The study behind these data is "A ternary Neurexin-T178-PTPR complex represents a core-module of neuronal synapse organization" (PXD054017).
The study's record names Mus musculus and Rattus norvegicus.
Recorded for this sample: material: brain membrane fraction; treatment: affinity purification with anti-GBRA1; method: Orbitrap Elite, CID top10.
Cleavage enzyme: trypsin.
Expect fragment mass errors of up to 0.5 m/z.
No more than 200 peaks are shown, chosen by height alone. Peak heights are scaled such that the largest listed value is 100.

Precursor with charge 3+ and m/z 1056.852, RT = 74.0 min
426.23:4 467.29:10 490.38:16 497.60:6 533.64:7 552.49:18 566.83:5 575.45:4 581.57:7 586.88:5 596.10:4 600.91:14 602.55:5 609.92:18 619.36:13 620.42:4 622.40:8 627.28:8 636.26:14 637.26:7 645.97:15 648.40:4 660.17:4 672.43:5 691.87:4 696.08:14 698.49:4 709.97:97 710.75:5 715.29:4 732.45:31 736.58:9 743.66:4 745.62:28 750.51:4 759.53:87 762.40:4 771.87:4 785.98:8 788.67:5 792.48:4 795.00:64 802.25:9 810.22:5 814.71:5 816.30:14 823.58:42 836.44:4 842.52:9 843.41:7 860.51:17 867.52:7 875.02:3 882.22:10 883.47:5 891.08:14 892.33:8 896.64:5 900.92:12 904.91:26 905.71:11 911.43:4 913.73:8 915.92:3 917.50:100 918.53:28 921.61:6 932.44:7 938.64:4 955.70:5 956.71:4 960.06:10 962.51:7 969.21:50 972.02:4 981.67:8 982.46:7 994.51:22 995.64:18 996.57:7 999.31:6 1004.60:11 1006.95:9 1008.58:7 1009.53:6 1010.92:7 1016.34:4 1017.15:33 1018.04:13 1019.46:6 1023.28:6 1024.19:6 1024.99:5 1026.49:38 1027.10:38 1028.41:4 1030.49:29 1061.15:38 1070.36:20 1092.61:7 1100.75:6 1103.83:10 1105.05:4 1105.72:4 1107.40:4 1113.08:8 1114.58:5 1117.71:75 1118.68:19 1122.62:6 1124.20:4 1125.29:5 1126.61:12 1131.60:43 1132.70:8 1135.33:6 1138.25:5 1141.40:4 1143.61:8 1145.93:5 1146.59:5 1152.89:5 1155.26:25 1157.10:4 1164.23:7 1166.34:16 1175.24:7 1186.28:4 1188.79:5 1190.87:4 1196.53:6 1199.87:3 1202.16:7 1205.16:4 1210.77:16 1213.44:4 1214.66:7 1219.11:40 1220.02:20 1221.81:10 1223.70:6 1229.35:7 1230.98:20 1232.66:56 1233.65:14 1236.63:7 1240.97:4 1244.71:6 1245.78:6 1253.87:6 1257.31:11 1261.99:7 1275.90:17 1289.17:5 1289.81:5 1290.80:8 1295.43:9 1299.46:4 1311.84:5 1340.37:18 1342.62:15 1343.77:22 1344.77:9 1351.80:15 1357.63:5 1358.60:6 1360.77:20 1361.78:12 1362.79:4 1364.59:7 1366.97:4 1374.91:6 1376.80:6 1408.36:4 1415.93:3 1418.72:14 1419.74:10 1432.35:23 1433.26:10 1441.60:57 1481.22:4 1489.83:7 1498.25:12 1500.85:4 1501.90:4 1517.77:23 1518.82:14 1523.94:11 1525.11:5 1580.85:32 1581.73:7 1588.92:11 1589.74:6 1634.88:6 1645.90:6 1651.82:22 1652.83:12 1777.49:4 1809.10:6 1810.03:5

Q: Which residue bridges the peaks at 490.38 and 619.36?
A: The distance between the peaks is 128.98, which fits the residue mass of glutamate (E), 129.04.

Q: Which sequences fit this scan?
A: (-17.03)-QILELEERHSAEVAGYQDSIGQLESDLR, 0.99

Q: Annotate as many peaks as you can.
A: 917.50 y8, 709.97 b12^2, 759.53 b13^2, 1117.71 y10 or b20-H2O^2, 795.00 b14^2, 1441.60 b26^2, 1232.66 y11, 969.21 b17^2, 1131.60 b9, 823.58 b15^2, 1219.11 b22^2, 1061.15 b19-H2O^2, 1026.49 b18^2, 1580.85 y14, 732.45 y6, 1030.49 y9, 918.53 y8 isotope, 904.91 b16^2, 1155.26 b21^2, 1517.77 b13, 1432.35 b26-H2O^2, 994.51 b8, 1651.82 y15, 1070.36 b19^2, 1360.77 y12, 609.92 b10^2, 995.64 b8 isotope, 1340.37 b24^2, 1275.90 b23^2, 860.51 y7, 490.38 y4, 1166.34 y21^2, 1351.80 y24^2, 1233.65 y11 isotope, 1418.72 b12, 1518.82 b13 isotope, 619.36 y5, 1652.83 y15 isotope, 1361.78 y12 isotope, 1126.61 b20^2, 1588.92 b14, 467.29 b4, 960.06 b17-H2O^2, 1221.81 y22-H2O^2, 1419.74 b12 isotope, 1295.43 y23^2, 1132.70 b9 isotope, 785.98 b14-H2O^2, 1581.73 y14 isotope, 1214.66 y11-H2O, 1589.74 b14 isotope, 1645.90 b15, 1114.58 b9-NH3, 620.42 y5 isotope

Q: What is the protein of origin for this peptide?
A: Alpha-internexin (Ina, P46660, Mus musculus), residues 339 to 366; number of other genes with the same peptide: 1.